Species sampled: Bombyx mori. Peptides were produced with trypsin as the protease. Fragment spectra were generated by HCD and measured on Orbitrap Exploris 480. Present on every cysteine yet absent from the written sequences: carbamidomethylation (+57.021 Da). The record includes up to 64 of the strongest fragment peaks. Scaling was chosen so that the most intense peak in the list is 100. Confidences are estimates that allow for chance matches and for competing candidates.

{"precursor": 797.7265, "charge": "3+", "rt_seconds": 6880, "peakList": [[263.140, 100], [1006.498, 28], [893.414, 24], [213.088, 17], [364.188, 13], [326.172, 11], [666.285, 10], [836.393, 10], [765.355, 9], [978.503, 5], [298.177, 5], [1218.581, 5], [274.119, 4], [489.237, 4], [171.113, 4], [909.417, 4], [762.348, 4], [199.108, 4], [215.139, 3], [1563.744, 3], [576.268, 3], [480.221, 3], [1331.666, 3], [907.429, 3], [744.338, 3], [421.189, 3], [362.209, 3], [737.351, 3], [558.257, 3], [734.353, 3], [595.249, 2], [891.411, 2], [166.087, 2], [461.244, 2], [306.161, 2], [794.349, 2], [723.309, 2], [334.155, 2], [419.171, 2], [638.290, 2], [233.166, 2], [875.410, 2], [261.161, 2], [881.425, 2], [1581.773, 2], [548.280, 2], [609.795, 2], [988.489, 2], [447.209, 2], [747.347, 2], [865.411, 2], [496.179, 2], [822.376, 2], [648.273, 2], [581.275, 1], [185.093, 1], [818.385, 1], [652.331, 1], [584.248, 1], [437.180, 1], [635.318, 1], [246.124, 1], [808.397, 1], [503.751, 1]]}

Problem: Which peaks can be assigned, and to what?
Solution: y1 +F (166.087) | y2 +P (263.140) | y3 +T (364.188) | b2 +AV (171.113) | b5 +GHD (480.221) | b7 +GE (666.285) | b8 +V (765.355) | b9 +A (836.393) | b10 +G (893.414) | b10^2 (447.209) | b11 +L (1006.498) | b11^2 (503.751) | b13 +PD (1218.581) | b13^2 (609.795) | b14 +I (1331.666) | b7-H2O (648.273) | b8-H2O (747.347) | b9-H2O (818.385) | b10-H2O (875.410) | b11-H2O (988.489) | b16-H2O (1563.744) | a7 (638.290) | a9 (808.397) | a11 (978.503) | internal PD-CO (185.093) | internal TP (199.108) | internal PD (213.088) | internal IT (215.139) | internal FI-CO (233.166) | internal SW-CO (246.124) | internal FI (261.161) | internal SW (274.119) | internal WF-CO (306.161) | internal LPD (326.172) | internal WF (334.155) | internal FIT (362.209) | internal YSW-H2O (419.171) | internal SWF (421.189) | internal YSW (437.180) | internal PDIY (489.237) | internal PDIYS (576.268) | internal YSWF (584.248) | internal PDIYSW (762.348)

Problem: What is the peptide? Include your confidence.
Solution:
1. AVGHDGEVAGLPDIYSWFITPF | 99%

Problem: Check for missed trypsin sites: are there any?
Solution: Zero missed sites.